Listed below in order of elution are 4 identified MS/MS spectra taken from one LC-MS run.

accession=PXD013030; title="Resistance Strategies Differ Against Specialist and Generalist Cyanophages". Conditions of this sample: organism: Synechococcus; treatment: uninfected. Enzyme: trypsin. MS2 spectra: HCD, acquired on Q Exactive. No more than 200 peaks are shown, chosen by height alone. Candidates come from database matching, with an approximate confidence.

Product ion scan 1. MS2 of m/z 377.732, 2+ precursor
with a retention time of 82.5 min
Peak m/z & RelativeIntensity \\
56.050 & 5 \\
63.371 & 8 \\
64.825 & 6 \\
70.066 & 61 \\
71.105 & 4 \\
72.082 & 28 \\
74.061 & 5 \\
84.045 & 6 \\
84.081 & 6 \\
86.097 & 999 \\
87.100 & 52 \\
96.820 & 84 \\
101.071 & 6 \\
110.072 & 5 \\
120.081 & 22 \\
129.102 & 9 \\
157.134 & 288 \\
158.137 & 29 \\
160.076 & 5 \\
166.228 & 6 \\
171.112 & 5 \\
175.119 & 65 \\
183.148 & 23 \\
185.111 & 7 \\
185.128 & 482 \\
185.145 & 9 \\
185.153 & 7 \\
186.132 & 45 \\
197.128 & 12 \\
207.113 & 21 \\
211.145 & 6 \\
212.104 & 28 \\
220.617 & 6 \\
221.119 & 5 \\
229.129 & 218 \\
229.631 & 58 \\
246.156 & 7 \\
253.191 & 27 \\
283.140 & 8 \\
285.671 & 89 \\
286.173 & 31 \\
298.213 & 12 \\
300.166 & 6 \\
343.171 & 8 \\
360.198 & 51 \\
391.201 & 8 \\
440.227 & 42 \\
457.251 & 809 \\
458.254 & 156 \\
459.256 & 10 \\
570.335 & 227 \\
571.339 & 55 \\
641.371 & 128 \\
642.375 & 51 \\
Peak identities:
175.119	y1+ +R
246.156	y2+ +A
360.198	y3+ +N
457.251	y4+ +P
229.129	y4++
570.335	y5+ +L
285.671	y5++
641.371	y6+ +A
185.128	b2+ +LA
298.213	b3+ +L
343.171	y3-NH3+
440.227	y4-NH3+
220.617	y4-NH3++
157.134	a2+
183.148	int(LP-CO)
211.145	int(LP)
212.104	int(PN)
283.140	int(PNA)
70.066	imm(P)
86.097	imm(L/I)
87.100	imm(L/I) 13C
158.137	a2+ 13C
186.132	b2+ 13C
229.631	y4++ 13C
286.173	y5++ 13C
458.254	y4+ 13C
459.256	y4+ 13C2
571.339	y5+ 13C
642.375	y6+ 13C
Proposed peptides:
  LALPNAR (confidence 99%)
Mods: none; Formula: C33H59N11O9; Matched intensity: 93%; Cleavages seen: 6 of 6; Measured neutral mass: 753.449 Da

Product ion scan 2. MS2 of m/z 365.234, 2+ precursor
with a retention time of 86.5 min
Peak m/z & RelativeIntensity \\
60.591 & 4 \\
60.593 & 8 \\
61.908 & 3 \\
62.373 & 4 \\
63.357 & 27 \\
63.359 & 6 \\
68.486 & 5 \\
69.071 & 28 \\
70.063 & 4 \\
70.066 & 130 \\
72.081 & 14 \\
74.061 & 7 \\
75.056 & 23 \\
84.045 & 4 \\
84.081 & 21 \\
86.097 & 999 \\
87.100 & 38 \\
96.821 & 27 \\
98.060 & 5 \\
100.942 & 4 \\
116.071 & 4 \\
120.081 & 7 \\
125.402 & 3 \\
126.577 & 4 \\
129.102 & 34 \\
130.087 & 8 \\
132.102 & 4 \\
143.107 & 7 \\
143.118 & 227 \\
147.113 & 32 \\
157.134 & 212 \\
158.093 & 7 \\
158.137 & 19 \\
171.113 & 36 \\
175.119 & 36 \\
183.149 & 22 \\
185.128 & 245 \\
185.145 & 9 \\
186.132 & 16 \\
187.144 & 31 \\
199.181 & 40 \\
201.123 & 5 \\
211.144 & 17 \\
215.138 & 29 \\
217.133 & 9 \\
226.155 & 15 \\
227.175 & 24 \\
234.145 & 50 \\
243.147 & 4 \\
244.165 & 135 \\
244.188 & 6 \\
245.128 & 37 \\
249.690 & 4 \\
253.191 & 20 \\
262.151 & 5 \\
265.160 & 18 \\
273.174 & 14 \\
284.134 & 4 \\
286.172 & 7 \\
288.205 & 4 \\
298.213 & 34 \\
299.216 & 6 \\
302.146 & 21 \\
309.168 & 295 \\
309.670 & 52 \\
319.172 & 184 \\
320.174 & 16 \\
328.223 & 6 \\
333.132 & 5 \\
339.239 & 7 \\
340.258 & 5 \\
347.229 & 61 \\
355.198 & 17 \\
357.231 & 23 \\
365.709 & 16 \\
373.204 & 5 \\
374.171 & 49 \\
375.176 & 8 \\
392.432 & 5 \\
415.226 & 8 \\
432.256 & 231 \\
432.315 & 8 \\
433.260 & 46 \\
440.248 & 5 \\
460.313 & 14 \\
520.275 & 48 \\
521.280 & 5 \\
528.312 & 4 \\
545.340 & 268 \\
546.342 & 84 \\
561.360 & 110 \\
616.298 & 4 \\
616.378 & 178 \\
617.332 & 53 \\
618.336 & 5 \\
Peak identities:
175.119	y1+ +R
262.151	y2+ +S
319.172	y3+ +G
432.256	y4+ +L
545.340	y5+ +I
273.174	y5++
616.378	y6+ +A
185.128	b2+ +IA
298.213	b3+ +I
158.093	y1-NH3+
302.146	y3-NH3+
415.226	y4-NH3+
528.312	y5-NH3+
157.134	a2+
143.118	int(LG-CO)
171.113	int(LG)
199.181	int(IL-CO)
227.175	int(IL)
86.097	imm(L/I)
87.100	imm(L/I) 13C
158.137	a2+ 13C
186.132	b2+ 13C
299.216	b3+ 13C
320.174	y3+ 13C
433.260	y4+ 13C
546.342	y5+ 13C
Proposed peptides:
  IAILGSR (confidence 99%)
Mods: none; Formula: C32H60N10O9; Matched intensity: 64%; Cleavages seen: 6 of 6; Measured neutral mass: 728.453 Da

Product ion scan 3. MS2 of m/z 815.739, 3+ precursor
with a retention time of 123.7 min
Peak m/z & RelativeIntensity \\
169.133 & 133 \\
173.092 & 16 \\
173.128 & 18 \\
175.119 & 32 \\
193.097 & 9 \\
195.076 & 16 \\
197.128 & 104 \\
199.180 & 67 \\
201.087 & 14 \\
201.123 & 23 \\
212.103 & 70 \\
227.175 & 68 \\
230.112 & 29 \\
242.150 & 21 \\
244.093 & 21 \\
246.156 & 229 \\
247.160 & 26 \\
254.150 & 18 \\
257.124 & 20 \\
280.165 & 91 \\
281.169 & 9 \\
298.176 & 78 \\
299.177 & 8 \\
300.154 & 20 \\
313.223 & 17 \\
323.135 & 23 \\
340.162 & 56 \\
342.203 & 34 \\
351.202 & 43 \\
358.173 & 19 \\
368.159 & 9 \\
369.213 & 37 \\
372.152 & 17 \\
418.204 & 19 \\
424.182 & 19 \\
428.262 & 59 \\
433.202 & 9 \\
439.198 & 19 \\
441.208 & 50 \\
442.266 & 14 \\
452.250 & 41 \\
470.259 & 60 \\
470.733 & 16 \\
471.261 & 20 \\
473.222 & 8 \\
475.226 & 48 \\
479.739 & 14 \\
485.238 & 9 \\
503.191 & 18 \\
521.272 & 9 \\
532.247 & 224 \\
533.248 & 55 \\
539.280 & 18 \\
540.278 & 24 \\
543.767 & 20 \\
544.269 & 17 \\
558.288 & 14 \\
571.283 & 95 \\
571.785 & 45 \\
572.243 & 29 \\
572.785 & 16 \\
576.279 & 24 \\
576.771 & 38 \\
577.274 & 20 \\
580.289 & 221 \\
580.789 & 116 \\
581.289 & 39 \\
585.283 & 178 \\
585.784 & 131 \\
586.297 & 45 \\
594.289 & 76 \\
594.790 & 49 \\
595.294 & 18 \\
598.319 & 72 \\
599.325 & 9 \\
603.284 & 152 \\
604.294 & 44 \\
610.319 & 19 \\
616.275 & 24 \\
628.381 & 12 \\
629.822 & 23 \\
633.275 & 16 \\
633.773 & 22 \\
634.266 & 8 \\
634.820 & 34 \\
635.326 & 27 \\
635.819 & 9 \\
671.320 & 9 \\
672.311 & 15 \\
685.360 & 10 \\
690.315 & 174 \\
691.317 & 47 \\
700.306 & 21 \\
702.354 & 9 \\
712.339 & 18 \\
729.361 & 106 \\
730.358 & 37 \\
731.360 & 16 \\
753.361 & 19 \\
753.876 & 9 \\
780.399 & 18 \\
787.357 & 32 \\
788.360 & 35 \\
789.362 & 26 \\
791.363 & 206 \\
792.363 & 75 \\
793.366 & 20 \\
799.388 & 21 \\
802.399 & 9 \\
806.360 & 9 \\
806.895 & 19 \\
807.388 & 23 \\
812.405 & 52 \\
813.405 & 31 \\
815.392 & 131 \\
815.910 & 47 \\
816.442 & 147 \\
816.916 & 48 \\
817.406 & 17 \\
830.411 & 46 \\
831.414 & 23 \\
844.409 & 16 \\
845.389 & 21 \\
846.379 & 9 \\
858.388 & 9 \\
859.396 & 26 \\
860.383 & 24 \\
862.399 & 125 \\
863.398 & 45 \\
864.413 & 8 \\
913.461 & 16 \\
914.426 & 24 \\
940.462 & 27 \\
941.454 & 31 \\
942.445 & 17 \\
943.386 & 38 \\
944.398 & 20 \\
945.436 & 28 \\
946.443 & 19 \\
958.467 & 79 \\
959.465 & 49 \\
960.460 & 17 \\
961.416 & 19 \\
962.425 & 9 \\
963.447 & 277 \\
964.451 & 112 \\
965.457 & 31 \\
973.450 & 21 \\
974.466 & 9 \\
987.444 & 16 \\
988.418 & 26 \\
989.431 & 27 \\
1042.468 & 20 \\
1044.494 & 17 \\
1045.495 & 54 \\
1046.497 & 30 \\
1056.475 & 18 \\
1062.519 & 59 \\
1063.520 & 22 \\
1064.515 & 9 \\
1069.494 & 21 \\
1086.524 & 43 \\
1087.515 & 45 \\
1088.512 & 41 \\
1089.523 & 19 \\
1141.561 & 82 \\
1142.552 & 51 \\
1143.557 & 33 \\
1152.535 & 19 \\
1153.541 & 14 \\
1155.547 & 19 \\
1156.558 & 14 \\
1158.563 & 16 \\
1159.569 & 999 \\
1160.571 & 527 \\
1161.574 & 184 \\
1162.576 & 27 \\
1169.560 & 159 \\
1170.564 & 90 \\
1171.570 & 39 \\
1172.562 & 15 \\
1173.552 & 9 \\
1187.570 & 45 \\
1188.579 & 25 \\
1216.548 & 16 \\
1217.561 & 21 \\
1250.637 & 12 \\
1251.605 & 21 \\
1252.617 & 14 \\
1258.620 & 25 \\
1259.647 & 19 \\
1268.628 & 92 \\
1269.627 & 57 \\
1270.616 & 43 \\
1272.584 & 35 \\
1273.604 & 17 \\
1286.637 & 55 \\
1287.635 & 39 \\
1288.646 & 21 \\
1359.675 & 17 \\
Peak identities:
175.119	y1+ +R
246.156	y2+ +A
418.204	y4+ +GD
475.226	y5+ +G
532.247	y6+ +G
603.284	y7+ +A
690.315	y8+ +S
791.363	y9+ +T
862.399	y10+ +A
963.447	y11+ +T
1062.519	y12+ +V
1159.569	y13+ +P
580.289	y13++
629.822	y14++ +V
1359.675	y15+ +T
227.175	b2+ +IL
342.203	b3+ +D
470.259	b4+ +Q
598.319	b5+ +Q
729.361	b6+ +M
830.411	b7+ +T
958.467	b8+ +Q
1086.524	b9+ +Q
1187.570	b10+ +T
1286.637	b11+ +V
672.311	y8-H2O+
945.436	y11-H2O+
473.222	y11-H2O++
1045.495	y12-NH3+
1141.561	y13-H2O+
571.283	y13-H2O++
452.250	b4-H2O+
712.339	b6-NH3+
940.462	b8-H2O+
1069.494	b9-NH3+
1169.560	b10-H2O+
1268.628	b11-H2O+
199.180	a2+
442.266	a4+
169.133	int(VP-CO)
173.092	int(TA)
173.128	int(TV-CO)
197.128	int(VP)
201.123	int(TV)
212.103	int(TQ-H2O)
230.112	int(TQ)
244.093	int(DQ)
257.124	int(QQ)
280.165	int(TVP-H2O)
298.176	int(TVP)
340.162	int(TQQ-H2O)
358.173	int(TQQ)
369.213	int(PVTA)
372.152	int(DQQ)
485.238	int(LDQQ)
503.191	int(DQQM)
247.160	y2+ 13C
281.169	int(TVP-H2O) 13C
299.177	int(TVP) 13C
471.261	b4+ 13C
533.248	y6+ 13C
571.785	y13-H2O++ 13C
580.789	y13++ 13C
581.289	y13++ 13C2
599.325	b5+ 13C
691.317	y8+ 13C
730.358	b6+ 13C
731.360	b6+ 13C2
792.363	y9+ 13C
793.366	y9+ 13C2
831.414	b7+ 13C
863.398	y10+ 13C
946.443	y11-H2O+ 13C
959.465	b8+ 13C
960.460	b8+ 13C2
964.451	y11+ 13C
965.457	y11+ 13C2
1046.497	y12-NH3+ 13C
1063.520	y12+ 13C
1064.515	y12+ 13C2
1160.571	y13+ 13C
1161.574	y13+ 13C2
1162.576	y13+ 13C3
1170.564	b10-H2O+ 13C
1171.570	b10-H2O+ 13C2
1188.579	b10+ 13C
1269.627	b11-H2O+ 13C
1287.635	b11+ 13C
1288.646	b11+ 13C2
Proposed peptides:
  ILDQQMTQQTVPVTATSAGGGDAR (confidence 99%)
Mods: none; Formula: C100H169N31O38S; Matched intensity: 69%; Cleavages seen: 21 of 23; Measured neutral mass: 2444.195 Da

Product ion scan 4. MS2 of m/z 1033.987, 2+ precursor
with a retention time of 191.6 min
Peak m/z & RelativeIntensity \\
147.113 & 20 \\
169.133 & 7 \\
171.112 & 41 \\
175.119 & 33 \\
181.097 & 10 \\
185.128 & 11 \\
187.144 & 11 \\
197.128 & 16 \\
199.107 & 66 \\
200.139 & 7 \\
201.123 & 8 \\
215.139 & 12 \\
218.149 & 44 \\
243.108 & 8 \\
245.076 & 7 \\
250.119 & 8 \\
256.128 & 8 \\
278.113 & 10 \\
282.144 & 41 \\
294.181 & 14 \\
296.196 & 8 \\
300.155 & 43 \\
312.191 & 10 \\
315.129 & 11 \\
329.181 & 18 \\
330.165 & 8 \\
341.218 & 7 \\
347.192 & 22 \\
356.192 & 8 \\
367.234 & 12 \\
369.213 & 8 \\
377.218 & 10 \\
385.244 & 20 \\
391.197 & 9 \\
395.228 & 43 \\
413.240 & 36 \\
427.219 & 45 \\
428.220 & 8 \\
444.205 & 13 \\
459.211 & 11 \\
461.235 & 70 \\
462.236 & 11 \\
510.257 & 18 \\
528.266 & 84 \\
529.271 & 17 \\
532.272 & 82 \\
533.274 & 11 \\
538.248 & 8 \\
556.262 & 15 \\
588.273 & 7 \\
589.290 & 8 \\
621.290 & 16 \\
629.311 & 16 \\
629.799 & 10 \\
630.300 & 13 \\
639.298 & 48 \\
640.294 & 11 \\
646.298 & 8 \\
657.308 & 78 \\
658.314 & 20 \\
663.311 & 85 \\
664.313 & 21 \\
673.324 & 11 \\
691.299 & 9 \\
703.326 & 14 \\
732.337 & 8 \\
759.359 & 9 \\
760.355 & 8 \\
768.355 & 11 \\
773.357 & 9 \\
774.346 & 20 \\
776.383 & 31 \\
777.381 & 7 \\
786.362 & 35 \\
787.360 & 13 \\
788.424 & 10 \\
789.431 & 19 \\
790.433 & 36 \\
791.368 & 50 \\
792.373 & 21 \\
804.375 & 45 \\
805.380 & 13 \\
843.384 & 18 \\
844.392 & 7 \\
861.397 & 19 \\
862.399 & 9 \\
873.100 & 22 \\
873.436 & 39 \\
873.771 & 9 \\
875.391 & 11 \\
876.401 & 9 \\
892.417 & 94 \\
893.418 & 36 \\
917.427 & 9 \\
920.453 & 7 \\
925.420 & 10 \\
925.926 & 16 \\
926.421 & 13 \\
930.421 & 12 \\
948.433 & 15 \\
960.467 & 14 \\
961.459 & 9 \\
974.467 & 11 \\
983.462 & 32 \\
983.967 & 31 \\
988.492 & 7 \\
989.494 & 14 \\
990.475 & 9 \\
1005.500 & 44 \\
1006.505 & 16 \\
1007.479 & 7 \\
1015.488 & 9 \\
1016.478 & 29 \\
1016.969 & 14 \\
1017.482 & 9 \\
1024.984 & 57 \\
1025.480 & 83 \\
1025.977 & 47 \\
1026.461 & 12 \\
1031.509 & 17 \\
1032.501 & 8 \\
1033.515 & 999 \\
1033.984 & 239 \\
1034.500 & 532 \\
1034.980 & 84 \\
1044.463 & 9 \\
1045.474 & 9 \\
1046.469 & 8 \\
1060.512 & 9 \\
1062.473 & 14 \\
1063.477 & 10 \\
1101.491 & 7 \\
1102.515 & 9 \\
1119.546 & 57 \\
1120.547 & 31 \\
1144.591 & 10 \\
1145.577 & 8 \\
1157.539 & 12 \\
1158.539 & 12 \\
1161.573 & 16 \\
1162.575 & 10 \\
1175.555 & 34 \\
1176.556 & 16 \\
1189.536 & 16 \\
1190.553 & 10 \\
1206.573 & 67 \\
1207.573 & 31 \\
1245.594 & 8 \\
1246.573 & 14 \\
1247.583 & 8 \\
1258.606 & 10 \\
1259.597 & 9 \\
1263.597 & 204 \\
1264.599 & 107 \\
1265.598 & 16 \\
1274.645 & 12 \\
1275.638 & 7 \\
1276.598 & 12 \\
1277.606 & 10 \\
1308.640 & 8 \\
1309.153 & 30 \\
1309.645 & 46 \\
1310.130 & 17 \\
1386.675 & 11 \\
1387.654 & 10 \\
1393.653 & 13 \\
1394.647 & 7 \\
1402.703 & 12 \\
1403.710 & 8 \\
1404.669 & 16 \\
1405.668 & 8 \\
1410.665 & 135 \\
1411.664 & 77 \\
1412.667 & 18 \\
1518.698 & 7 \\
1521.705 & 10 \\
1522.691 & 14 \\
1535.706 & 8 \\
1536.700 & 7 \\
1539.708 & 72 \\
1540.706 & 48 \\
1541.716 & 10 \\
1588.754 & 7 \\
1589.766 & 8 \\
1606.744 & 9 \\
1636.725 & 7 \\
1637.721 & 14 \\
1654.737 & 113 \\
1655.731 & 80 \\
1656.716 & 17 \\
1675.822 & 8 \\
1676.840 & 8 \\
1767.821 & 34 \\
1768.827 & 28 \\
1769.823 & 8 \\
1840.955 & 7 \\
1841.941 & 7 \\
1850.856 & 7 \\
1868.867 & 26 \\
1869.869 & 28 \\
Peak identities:
147.113	y1+ +K
218.149	y2+ +A
347.192	y3+ +E
461.235	y4+ +N
532.272	y5+ +A
663.311	y6+ +M
791.368	y7+ +Q
892.417	y8+ +T
1005.500	y9+ +L
1119.546	y10+ +N
1206.573	y11+ +S
1263.597	y12+ +G
1410.665	y13+ +F
1539.708	y14+ +E
1654.737	y15+ +D
1767.821	y16+ +L
1868.867	y17+ +T
983.462	y18++ +P
199.107	b2+ +TP
300.155	b3+ +T
413.240	b4+ +L
528.266	b5+ +D
657.308	b6+ +E
804.375	b7+ +F
861.397	b8+ +G
948.433	b9+ +S
1062.473	b10+ +N
1175.555	b11+ +L
1276.598	b12+ +T
1404.669	b13+ +Q
1535.706	b14+ +M
1606.744	b15+ +A
200.139	y2-H2O+
201.123	y2-NH3+
329.181	y3-H2O+
330.165	y3-NH3+
444.205	y4-NH3+
773.357	y7-H2O+
774.346	y7-NH3+
875.391	y8-NH3+
1102.515	y10-NH3+
1245.594	y12-H2O+
1246.573	y12-NH3+
1521.705	y14-H2O+
1522.691	y14-NH3+
1636.725	y15-H2O+
1637.721	y15-NH3+
1850.856	y17-H2O+
925.926	y17-H2O++
181.097	b2-H2O+
282.144	b3-H2O+
395.228	b4-H2O+
510.257	b5-H2O+
639.298	b6-H2O+
786.362	b7-H2O+
843.384	b8-H2O+
930.421	b9-H2O+
1044.463	b10-H2O+
1157.539	b11-H2O+
1158.539	b11-NH3+
171.112	a2+
385.244	a4+
629.311	a6+
776.383	a7+
1024.984	parent-H2O++
1025.480	parent-NH3++
1033.984	parent++
187.144	int(TL-CO)
197.128	int(TL-H2O)
215.139	int(TL)
245.076	int(DE)
294.181	int(PTL-H2O)
312.191	int(PTL)
315.129	int(ANE)
427.219	int(PTLD)
459.211	int(TLDE)
556.262	int(PTLDE)
703.326	int(PTLDEF)
428.220	int(PTLD) 13C
462.236	y4+ 13C
529.271	b5+ 13C
533.274	y5+ 13C
658.314	b6+ 13C
664.313	y6+ 13C
777.381	a7+ 13C
787.360	b7-H2O+ 13C
792.373	y7+ 13C
805.380	b7+ 13C
844.392	b8-H2O+ 13C
862.399	b8+ 13C
876.401	y8-NH3+ 13C
893.418	y8+ 13C
926.421	y17-H2O++ 13C
983.967	y18++ 13C
1006.505	y9+ 13C
1025.977	parent-NH3++ 13C
1045.474	b10-H2O+ 13C
1046.469	b10-H2O+ 13C2
1063.477	b10+ 13C
1120.547	y10+ 13C
1176.556	b11+ 13C
1207.573	y11+ 13C
1247.583	y12-NH3+ 13C
1264.599	y12+ 13C
1265.598	y12+ 13C2
1277.606	b12+ 13C
1405.668	b13+ 13C
1411.664	y13+ 13C
1412.667	y13+ 13C2
1536.700	b14+ 13C
1540.706	y14+ 13C
1541.716	y14+ 13C2
1655.731	y15+ 13C
1768.827	y16+ 13C
1769.823	y16+ 13C2
1869.869	y17+ 13C
Proposed peptides:
  TPTLDEFGSNLTQMANEAK (confidence 99%)
Mods: none; Formula: C87H139N23O33S; Matched intensity: 59%; Cleavages seen: 18 of 18; Measured neutral mass: 2065.959 Da